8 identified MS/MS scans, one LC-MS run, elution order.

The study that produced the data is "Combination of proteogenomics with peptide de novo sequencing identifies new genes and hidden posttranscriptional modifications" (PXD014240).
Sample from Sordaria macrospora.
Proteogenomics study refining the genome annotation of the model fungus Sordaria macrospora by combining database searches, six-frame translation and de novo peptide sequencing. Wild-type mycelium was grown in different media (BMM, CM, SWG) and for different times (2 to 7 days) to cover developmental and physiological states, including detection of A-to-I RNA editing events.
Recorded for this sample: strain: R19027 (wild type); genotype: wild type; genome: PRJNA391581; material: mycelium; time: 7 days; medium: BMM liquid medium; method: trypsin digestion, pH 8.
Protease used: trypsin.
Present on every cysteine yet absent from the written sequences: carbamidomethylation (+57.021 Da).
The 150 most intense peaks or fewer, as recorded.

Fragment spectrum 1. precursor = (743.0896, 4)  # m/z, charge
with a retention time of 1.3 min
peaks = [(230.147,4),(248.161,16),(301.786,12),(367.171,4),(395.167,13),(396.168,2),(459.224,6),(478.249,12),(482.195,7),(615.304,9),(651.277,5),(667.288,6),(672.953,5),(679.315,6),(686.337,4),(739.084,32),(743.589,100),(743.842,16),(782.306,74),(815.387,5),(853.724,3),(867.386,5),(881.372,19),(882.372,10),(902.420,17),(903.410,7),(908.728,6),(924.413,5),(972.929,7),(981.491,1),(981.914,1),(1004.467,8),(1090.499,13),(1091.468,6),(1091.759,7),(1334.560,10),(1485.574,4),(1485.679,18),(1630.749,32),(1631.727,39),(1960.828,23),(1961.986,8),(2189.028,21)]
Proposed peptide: DAAHSNADVKDNTPAKDESTSEAHTETK (99%)
Ion assignments: 230.147 (y2-18), 248.161 (y2), 367.171 (a4), 395.167 (b4), 396.168 (b4 13C), 478.249 (y4), 482.195 (b5), 615.304 (y5), 667.288 (b7), 686.337 (y6), 782.306 (b8), 815.387 (y7), 867.386 (b17-17^2+), 881.372 (b9), 882.372 (b9 13C), 902.420 (y8), 1090.499 (y10), 1334.560 (y12), 1630.749 (y15)

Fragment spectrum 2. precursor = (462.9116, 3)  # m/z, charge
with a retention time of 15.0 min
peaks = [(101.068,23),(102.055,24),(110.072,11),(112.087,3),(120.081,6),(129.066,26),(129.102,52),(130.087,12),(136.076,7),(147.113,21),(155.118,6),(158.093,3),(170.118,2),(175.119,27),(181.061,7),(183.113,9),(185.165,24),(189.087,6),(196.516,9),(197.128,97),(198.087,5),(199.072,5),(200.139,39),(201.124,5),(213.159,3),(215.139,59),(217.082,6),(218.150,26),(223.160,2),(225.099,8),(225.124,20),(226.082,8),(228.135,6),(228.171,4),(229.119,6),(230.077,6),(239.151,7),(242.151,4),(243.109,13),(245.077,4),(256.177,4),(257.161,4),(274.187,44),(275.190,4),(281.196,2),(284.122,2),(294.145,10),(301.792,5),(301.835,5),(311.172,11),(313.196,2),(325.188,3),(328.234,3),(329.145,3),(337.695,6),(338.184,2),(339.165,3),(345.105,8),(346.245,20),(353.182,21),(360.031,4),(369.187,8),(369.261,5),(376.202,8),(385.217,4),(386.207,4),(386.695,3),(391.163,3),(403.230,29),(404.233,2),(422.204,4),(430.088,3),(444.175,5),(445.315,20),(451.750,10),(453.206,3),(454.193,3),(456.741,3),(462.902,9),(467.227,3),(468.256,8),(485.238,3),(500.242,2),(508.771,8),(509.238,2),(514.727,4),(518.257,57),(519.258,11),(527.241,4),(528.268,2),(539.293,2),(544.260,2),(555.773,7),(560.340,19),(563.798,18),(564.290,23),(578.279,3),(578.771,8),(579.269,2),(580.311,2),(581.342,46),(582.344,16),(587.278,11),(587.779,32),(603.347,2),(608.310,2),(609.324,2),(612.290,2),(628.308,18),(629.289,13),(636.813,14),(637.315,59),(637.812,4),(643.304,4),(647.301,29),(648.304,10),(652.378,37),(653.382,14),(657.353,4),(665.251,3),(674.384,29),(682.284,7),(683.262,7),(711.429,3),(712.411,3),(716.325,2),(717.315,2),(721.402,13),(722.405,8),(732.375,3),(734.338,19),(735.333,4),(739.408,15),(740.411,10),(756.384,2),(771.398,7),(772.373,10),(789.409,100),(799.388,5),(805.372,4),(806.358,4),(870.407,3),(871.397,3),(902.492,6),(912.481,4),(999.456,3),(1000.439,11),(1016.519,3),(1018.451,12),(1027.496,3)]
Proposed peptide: EIQNIDNDVKAK (99%)
Ion assignments: 102.055 (a1), 129.102 (y1-18), 130.087 (y1-17), 147.113 (y1), 200.139 (y2-18), 201.124 (y2-17), 215.139 (a2), 218.150 (y2), 223.160 (y4^2+), 225.124 (b2-18), 328.234 (y3-18), 329.145 (int NDV), 337.695 (y6^2+), 345.105 (int DND), 346.245 (y3), 353.182 (b3-18), 386.207 (y7-18^2+), 386.695 (y7-17^2+), 444.175 (int DNDV), 445.315 (y4), 451.750 (y8^2+), 467.227 (b4-18), 485.238 (b4), 508.771 (y9^2+), 560.340 (y5), 563.798 (y10-18^2+), 564.290 (y10-17^2+), 580.311 (b5-18), 657.353 (y6-17), 674.384 (y6), 771.398 (y7-18), 789.409 (y7), 902.492 (y8)
Likely co-fragmented peptide: IVRPDASEDEVR (3+, m/z 462.57): 175.119 (y1), 213.159 (b2), 274.187 (y2), 369.261 (b3), 403.230 (y3), 518.257 (y4), 581.342 (b5), 647.301 (y5), 652.378 (b6), 739.408 (b7), 805.372 (y7)

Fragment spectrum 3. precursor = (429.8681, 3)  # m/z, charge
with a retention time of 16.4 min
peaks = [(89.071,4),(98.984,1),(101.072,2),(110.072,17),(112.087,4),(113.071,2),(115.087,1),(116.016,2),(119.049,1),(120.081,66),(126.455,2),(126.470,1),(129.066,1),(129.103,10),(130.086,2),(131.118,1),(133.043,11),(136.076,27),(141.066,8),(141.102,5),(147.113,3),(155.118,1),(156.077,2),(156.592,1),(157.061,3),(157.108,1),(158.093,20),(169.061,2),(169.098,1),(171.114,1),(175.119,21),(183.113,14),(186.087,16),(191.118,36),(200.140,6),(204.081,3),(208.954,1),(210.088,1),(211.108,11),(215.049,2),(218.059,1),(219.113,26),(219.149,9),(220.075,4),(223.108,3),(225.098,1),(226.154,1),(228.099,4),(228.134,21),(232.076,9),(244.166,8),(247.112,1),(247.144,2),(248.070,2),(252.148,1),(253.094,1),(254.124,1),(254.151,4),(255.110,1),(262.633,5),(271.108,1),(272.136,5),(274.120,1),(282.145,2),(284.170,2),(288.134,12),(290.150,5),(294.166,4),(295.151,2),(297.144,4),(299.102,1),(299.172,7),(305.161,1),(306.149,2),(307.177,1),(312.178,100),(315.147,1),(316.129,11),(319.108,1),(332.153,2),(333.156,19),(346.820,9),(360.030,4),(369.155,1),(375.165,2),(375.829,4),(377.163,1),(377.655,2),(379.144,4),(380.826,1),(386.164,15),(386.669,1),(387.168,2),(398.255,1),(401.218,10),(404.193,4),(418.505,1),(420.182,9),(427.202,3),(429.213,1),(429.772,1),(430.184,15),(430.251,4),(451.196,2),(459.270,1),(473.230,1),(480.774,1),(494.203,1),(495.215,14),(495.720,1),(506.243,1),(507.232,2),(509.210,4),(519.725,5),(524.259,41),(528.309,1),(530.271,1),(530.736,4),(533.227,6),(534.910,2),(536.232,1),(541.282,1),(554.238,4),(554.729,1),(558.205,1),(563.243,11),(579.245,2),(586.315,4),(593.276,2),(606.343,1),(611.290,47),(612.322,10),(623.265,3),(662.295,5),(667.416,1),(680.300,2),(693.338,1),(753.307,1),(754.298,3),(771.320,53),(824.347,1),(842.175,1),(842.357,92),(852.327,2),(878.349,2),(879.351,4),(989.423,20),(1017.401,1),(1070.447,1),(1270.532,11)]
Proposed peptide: INAFACSPDHR (99%)
Ion assignments: 110.072 (imm. H), 112.087 (imm. R-17), 120.081 (imm. F), 133.043 (imm. C(cam)), 156.592 (y2^2+), 157.108 (y1-18), 158.093 (y1-17), 175.119 (y1), 186.087 (int NA), 191.118 (int AF-28), 200.140 (a2), 204.081 (int AC-28), 211.108 (b2-17), 219.113 (int AF), 220.075 (int CS-28), 225.098 (int DH-28), 228.134 (b2), 232.076 (int AC), 248.070 (int CS), 253.094 (int DH), 262.633 (y4^2+), 282.145 (b3-17), 290.150 (int AFA), 294.166 (y2-18), 295.151 (y2-17), 297.144 (y5-18^2+), 299.172 (b3), 306.149 (y5^2+), 312.178 (y2), 319.108 (int ACS), 333.156 (int NAF), 377.163 (y6-18^2+), 377.655 (y6-17^2+), 379.144 (int FAC), 386.164 (y6^2+), 386.669 (y6^2+ 13C), 404.193 (int NAFA), 427.202 (y3), 495.215 (y8^2+), 495.720 (y8^2+ 13C), 506.243 (y4-18), 507.232 (y4-17), 524.259 (y4), 530.736 (y9^2+), 579.245 (y10-17^2+), 593.276 (y5-18), 611.290 (y5), 753.307 (y6-18), 754.298 (y6-17), 771.320 (y6), 824.347 (y7-18), 842.357 (y7), 989.423 (y8)

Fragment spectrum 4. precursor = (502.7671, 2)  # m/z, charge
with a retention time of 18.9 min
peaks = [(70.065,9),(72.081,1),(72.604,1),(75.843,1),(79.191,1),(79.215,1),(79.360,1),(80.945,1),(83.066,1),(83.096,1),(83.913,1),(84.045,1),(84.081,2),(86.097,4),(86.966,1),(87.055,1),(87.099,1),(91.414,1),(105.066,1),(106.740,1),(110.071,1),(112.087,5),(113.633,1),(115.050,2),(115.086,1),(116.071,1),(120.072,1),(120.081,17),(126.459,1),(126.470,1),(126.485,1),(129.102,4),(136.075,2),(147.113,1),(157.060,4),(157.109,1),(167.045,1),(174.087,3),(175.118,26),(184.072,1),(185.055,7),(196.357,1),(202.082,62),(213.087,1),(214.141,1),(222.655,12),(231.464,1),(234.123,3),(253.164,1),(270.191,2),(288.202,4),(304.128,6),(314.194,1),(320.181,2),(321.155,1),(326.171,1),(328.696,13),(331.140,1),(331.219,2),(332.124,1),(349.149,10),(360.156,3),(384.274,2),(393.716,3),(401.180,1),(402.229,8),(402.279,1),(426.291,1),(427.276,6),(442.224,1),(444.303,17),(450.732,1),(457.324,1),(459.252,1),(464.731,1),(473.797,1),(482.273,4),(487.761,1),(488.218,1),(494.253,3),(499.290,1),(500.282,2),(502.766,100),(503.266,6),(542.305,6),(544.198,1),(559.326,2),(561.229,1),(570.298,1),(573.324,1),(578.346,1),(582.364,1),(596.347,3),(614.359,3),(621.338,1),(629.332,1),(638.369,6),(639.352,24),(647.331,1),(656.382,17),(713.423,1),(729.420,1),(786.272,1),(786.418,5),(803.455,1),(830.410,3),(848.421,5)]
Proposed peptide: SNFPDIRR (99%)
Ion assignments: 70.065 (imm. P), 86.097 (imm. L/I), 87.055 (imm. N), 87.099 (imm. L/I 13C), 112.087 (imm. R-17), 120.081 (imm. F), 157.109 (y1-18), 174.087 (a2), 175.118 (y1), 184.072 (b2-18), 185.055 (b2-17), 202.082 (b2), 213.087 (int PD), 270.191 (int IR), 314.194 (y2-17), 320.181 (y5-17^2+), 321.155 (a3), 326.171 (int PDI), 328.696 (y5^2+), 331.140 (b3-18), 331.219 (y2), 332.124 (b3-17), 349.149 (b3), 360.156 (int FPD), 393.716 (y6-17^2+), 402.229 (y6^2+), 426.291 (y3-18), 427.276 (y3-17), 444.303 (y3), 450.732 (y7-17^2+), 459.252 (y7^2+), 482.273 (int PDIR), 494.253 (precursor-17^2+), 502.766 (precursor^2+), 503.266 (precursor^2+ 13C), 542.305 (y4-17), 544.198 (b5-17), 559.326 (y4), 561.229 (b5), 638.369 (y5-18), 639.352 (y5-17), 656.382 (y5), 786.418 (y6-17), 803.455 (y6), 830.410 (b7)

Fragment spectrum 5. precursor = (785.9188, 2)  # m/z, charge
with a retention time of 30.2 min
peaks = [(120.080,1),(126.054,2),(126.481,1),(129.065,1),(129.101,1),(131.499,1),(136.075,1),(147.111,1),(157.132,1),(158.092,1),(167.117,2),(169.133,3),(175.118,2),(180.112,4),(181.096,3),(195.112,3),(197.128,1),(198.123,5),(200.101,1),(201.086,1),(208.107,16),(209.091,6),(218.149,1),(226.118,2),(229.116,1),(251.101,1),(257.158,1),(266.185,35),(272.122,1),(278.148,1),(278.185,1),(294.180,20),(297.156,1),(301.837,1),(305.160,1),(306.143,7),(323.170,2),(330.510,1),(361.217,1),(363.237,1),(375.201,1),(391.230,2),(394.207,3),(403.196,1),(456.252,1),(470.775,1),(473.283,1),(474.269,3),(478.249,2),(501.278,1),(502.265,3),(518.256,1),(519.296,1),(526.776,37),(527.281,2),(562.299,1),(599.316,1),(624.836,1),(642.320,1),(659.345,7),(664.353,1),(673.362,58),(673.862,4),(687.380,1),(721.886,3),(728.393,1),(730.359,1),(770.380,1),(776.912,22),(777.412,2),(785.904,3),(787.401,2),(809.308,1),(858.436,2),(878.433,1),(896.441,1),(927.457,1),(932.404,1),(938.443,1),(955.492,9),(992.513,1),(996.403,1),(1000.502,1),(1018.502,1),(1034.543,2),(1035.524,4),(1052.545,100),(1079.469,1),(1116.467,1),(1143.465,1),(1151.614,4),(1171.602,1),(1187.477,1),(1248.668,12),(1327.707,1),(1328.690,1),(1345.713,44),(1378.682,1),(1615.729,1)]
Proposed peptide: QPPPVPPAQPNSSVR (99%)
Ion assignments: 158.092 (y1-17), 167.117 (int PP-28), 169.133 (int PV-28), 175.118 (y1), 195.112 (int PP), 197.128 (int PV), 198.123 (a2), 200.101 (int AQ), 208.107 (b2-18), 209.091 (b2-17), 226.118 (b2), 257.158 (y2-17), 294.180 (int PPV), 297.156 (int PAQ), 305.160 (b3-18), 306.143 (b3-17), 323.170 (b3), 361.217 (y3), 391.230 (int PPPV), 394.207 (y7^2+), 403.196 (b4-17), 478.249 (y9^2+), 501.278 (b5-18), 502.265 (b5-17), 526.776 (y10^2+), 527.281 (y10^2+ 13C), 599.316 (b6-17), 624.836 (y12^2+), 642.320 (y6-17), 659.345 (y6), 664.353 (y13-18^2+), 673.362 (y13^2+), 673.862 (y13^2+ 13C), 721.886 (y14^2+), 770.380 (y7-17), 776.912 (precursor-18^2+), 777.412 (precursor-18^2+ 13C), 858.436 (y8), 955.492 (y9), 992.513 (b10-17), 1034.543 (y10-18), 1035.524 (y10-17), 1052.545 (y10), 1151.614 (y11), 1248.668 (y12), 1327.707 (y13-18), 1328.690 (y13-17), 1345.713 (y13)

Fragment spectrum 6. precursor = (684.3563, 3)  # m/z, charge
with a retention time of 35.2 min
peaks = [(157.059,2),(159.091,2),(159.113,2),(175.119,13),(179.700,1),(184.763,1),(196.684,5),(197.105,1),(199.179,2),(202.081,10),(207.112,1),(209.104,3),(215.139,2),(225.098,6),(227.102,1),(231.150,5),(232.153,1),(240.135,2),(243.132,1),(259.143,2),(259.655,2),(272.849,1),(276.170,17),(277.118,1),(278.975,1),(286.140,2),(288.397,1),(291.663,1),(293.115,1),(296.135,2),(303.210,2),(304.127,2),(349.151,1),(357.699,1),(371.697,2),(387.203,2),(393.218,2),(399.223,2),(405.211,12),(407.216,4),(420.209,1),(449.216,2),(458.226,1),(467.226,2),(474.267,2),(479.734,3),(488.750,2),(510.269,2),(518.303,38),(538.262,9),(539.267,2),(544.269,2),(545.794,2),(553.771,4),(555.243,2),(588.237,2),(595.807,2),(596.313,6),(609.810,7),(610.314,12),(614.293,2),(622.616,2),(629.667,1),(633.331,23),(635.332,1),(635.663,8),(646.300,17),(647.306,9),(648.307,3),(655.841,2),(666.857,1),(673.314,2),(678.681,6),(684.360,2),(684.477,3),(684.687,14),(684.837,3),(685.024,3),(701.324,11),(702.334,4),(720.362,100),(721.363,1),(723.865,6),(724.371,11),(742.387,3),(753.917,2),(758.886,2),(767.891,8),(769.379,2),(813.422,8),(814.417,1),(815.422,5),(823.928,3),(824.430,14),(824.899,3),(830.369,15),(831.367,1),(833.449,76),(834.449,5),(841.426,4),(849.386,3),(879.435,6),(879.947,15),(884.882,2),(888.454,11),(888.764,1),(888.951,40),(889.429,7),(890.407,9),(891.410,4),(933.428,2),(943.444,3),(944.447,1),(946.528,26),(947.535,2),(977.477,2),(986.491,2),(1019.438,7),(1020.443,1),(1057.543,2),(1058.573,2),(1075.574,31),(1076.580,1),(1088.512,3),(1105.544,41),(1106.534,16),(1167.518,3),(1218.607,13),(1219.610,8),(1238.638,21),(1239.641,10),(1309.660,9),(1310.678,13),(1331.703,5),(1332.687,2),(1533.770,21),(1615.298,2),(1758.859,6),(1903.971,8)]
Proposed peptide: FKEISHAYEILSDSQKR (99%)
Ion assignments: 175.119 (y1), 197.105 (int SH-28), 209.104 (int HA), 215.139 (int EI-28), 225.098 (int SH), 243.132 (int EI), 259.143 (b2-17), 259.655 (b4^2+), 276.170 (b2), 293.115 (int YE), 296.135 (int SHA), 303.210 (y2), 371.697 (b6^2+), 387.203 (b3-18), 405.211 (b3), 407.216 (b7^2+), 467.226 (int EISH), 479.734 (b8-18^2+), 488.750 (b8^2+), 518.303 (b4), 544.269 (b9-18^2+), 609.810 (b10^2+), 633.331 (y5), 635.332 (y16^3+), 678.681 (precursor-17^3+), 684.360 (precursor^3+), 720.362 (y6), 721.363 (y6 13C), 723.865 (y12^2+), 724.371 (b6-18), 742.387 (b6), 758.886 (y13-17^2+), 813.422 (b7), 815.422 (y7-18), 823.928 (y14^2+), 833.449 (y7), 834.449 (y7 13C), 879.435 (y15-18^2+), 879.947 (y15-17^2+), 888.454 (y15^2+), 946.528 (y8), 947.535 (y8 13C), 1057.543 (y9-18), 1075.574 (y9), 1076.580 (y9 13C), 1088.512 (b9-17), 1105.544 (b9), 1218.607 (b10), 1219.610 (b10 13C), 1238.638 (y10), 1239.641 (y10 13C), 1309.660 (y11), 1331.703 (b11), 1533.770 (b13), 1758.859 (y15-17), 1903.971 (y16)

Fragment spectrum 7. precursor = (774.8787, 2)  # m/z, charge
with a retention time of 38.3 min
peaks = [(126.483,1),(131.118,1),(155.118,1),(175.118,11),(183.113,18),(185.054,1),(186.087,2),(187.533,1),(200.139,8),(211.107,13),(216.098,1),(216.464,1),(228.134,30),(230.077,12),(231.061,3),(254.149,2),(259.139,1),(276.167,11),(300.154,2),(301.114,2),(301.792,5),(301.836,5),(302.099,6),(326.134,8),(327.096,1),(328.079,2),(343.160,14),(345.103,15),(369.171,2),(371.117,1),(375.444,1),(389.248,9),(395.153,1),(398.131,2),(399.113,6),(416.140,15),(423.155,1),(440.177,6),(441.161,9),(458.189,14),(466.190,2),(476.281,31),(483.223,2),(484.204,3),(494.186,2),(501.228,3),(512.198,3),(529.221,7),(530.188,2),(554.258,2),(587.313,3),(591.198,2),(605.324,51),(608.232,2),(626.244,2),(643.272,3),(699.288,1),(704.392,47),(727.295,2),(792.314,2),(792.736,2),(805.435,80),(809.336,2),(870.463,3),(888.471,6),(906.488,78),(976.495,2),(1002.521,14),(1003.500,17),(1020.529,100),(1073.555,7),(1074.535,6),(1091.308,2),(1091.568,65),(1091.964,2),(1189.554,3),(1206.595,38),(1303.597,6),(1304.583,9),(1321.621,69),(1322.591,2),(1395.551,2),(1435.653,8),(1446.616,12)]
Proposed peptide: LNDDANTTVESLTR (99%)
Ion assignments: 175.118 (y1), 186.087 (int AN), 200.139 (a2), 211.107 (b2-17), 216.098 (int NT), 228.134 (b2), 230.077 (int ND), 231.061 (int DD), 259.139 (y2-17), 276.167 (y2), 301.114 (int DAN), 302.099 (int DDA), 326.134 (b3-17), 343.160 (b3), 345.103 (int NDD), 389.248 (y3), 416.140 (int NDDA), 440.177 (b4-18), 441.161 (b4-17), 458.189 (b4), 476.281 (y4), 501.228 (a5), 512.198 (b5-17), 529.221 (b5), 587.313 (y5-18), 605.324 (y5), 626.244 (b6-17), 643.272 (b6), 704.392 (y6), 727.295 (b7-17), 805.435 (y7), 888.471 (y8-18), 906.488 (y8), 1002.521 (y9-18), 1003.500 (y9-17), 1020.529 (y9), 1073.555 (y10-18), 1074.535 (y10-17), 1091.568 (y10), 1206.595 (y11), 1303.597 (y12-18), 1304.583 (y12-17), 1321.621 (y12), 1435.653 (y13)

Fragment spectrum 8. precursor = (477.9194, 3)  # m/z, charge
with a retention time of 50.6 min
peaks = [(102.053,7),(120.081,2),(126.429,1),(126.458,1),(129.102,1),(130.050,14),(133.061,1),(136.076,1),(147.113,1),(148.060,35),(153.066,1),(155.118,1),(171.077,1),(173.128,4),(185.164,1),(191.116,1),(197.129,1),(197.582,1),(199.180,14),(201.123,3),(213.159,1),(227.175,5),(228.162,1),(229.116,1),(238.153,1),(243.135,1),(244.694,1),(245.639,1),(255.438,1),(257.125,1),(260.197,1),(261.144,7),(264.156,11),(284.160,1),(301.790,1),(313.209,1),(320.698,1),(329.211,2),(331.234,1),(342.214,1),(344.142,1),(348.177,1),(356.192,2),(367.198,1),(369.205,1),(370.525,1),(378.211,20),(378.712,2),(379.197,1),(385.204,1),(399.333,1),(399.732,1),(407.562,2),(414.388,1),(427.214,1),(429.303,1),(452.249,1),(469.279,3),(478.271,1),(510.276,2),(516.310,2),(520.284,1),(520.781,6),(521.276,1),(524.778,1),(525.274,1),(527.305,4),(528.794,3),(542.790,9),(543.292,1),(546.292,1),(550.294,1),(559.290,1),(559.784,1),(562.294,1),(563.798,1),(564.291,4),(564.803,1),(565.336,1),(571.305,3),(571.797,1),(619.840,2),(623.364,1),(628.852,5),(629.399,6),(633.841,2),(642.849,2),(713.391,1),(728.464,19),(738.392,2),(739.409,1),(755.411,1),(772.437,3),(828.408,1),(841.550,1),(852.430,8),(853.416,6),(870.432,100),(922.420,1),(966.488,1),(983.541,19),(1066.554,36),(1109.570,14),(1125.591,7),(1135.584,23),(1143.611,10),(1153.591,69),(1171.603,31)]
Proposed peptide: RRVDLDDLTSLE (99%)
Ion assignments: 130.050 (y1-18), 148.060 (y1), 173.128 (int SL-28), 201.123 (int SL), 229.116 (int DL), 243.135 (y2-18), 261.144 (y2), 264.156 (b4^2+), 313.209 (b2), 320.698 (b5^2+), 344.142 (int DLD), 348.177 (y3), 369.205 (b6-18^2+), 378.211 (b6^2+), 378.712 (b6^2+ 13C), 427.214 (b7-17^2+), 510.276 (b4-17), 527.305 (b4), 542.790 (b9^2+), 543.292 (b9^2+ 13C), 623.364 (b5-17), 633.841 (b11-18^2+), 642.849 (b11^2+), 738.392 (b6-17), 755.411 (b6), 852.430 (b7-18), 853.416 (b7-17), 1066.554 (b9-18), 1143.611 (a10), 1153.591 (b10-18), 1171.603 (b10)
Likely co-fragmented peptide: LIVLNAAIK (2+, m/z 477.82): 147.113 (y1), 227.175 (b2), 260.197 (y2), 331.234 (y3), 516.310 (y5), 629.399 (y6), 728.464 (y7), 841.550 (y8)